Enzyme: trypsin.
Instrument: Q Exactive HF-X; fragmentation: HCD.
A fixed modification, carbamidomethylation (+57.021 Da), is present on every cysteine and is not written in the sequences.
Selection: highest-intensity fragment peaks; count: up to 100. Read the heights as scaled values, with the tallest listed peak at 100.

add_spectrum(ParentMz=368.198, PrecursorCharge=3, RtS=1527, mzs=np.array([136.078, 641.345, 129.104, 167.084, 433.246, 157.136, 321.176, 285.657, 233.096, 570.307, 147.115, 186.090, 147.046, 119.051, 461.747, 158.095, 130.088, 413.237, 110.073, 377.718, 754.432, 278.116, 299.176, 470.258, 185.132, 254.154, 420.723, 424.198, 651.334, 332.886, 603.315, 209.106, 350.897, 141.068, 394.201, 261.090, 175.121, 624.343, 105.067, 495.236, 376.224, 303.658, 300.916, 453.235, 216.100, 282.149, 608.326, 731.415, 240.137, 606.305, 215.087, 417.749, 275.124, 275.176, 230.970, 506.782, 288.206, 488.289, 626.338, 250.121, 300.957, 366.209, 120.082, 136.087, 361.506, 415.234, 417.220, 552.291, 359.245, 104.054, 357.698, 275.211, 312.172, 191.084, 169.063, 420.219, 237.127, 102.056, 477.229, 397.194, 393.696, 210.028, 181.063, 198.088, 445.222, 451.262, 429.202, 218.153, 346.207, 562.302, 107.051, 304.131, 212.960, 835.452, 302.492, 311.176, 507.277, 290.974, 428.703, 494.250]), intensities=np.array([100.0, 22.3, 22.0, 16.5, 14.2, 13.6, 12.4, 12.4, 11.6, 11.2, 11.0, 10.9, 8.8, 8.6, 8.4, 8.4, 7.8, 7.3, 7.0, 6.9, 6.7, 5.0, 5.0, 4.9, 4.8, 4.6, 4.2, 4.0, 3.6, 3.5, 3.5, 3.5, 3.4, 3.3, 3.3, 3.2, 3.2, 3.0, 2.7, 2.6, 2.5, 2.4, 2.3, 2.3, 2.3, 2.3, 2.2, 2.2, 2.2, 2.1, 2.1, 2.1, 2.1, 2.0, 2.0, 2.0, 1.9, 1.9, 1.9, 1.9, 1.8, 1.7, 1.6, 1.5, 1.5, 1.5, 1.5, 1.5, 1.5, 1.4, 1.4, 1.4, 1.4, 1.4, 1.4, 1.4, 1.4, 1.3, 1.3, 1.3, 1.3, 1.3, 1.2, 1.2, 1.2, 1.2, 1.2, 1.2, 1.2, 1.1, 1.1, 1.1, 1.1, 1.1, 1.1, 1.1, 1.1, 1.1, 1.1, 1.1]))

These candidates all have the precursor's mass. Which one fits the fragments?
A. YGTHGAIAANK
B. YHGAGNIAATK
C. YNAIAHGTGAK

C

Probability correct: 99%
Fragment ions:
mz,ion
110.07,imm(H)
129.10,y(1)-H2O
130.09,y(1)-NH3
136.08,imm(Y)
147.12,y(1)
157.14,internal AI-CO
158.10,internal NA-CO
185.13,internal AI
186.09,internal NA
198.09,internal GTG-H2O
209.11,internal AH
216.10,internal GTG
218.15,y(2)
250.12,a(2)
261.09,b(2)-NH3
275.18,y(3)
278.12,b(2)
285.66,y(6)^2+
299.18,internal NAI
312.17,y(7)-H2O^2+
321.18,y(7)^2+
376.22,y(4)
377.72,y(8)^2+
413.24,y(9)^2+
415.23,y(5)-H2O
433.25,y(5)
461.75,y(10)-NH3^2+
470.26,y(10)^2+
552.29,y(6)-H2O
570.31,y(6)
641.35,y(7)
754.43,y(8)